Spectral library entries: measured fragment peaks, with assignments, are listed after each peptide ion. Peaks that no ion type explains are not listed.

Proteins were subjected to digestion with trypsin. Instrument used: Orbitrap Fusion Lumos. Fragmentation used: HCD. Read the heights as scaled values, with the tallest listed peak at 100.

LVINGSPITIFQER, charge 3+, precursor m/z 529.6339
1) 175.118 (8.8%) y1
2) 185.164 (33.6%) a2
3) 187.143 (16.8%) int IT-28
4) 213.159 (18.3%) b2
5) 215.138 (6.3%) int IT
6) 228.134 (6.2%) int IN
7) 290.146 (4.6%) y4^2
8) 304.160 (5.2%) y2
9) 327.203 (4.1%) int VIN
10) 432.219 (26.0%) y3
11) 493.275 (4.3%) y8-18^2
12) 502.280 (5.7%) y8^2
13) 566.328 (21.4%) b6-18
14) 579.287 (100.0%) y4
15) 584.339 (18.5%) b6
16) 681.390 (4.7%) b7
17) 692.371 (44.7%) y5
18) 793.418 (84.1%) y6
19) 877.512 (7.0%) b9-18
20) 895.519 (5.9%) b9
21) 906.503 (8.1%) y7
22) 985.540 (7.1%) y8-18
23) 1003.553 (20.1%) y8
24) 1147.602 (3.9%) y10
Confidence: firm, 99%